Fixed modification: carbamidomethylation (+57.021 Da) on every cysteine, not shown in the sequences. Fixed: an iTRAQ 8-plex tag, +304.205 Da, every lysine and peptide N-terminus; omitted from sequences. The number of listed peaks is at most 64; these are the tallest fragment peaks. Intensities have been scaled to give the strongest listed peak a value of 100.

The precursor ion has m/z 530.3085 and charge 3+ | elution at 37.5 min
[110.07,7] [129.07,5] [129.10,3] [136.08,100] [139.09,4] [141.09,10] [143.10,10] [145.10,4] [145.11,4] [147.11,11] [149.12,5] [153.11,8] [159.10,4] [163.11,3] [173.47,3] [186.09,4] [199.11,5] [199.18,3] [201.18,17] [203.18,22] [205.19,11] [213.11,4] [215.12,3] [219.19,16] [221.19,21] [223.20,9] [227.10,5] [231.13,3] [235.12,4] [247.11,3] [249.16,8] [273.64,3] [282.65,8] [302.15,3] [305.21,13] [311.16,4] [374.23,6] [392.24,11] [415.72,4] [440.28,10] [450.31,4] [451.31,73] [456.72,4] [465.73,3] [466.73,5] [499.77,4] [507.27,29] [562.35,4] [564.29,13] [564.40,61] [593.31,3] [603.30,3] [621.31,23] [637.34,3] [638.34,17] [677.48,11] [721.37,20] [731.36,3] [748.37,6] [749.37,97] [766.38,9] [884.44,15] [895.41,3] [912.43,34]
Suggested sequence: SDGGQYILK
Conf.: 99%
PTMs: only the fixed ones
Chemical formula: C57[13C]14H117N17[15N]2O21
Theoretical neutral mass: 1587.9082 Da
Intensity explained: 60%
Cleavages seen: 8 of 8
Annotation: 136.08 = imm(Y), 186.09 = GQ internal, 392.24 = b1, 451.31 = y1, 507.27 = b2, 564.29 = b3, 564.40 = y2, 593.31 = a4, 603.30 = b4-H2O, 621.31 = b4, 677.48 = y3, 721.37 = a5, 731.36 = b5-H2O, 749.37 = b5, 884.44 = a6, 912.43 = b6

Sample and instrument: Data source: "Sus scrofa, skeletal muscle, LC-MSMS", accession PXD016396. Sample source (organism): Sus scrofa domesticus. The sample: run type: fraction series; strain: Duroc x Landrace x Large White crossbred; material: longissimus dorsi skeletal muscle; multiplexed diets: control (1.31% lysine), lysine deficiency (0.83% lysine), lysine rescue, pooled reference; fraction: 12. Cleaved with trypsin. Which instrument and fragmentation? Orbitrap Fusion and HCD.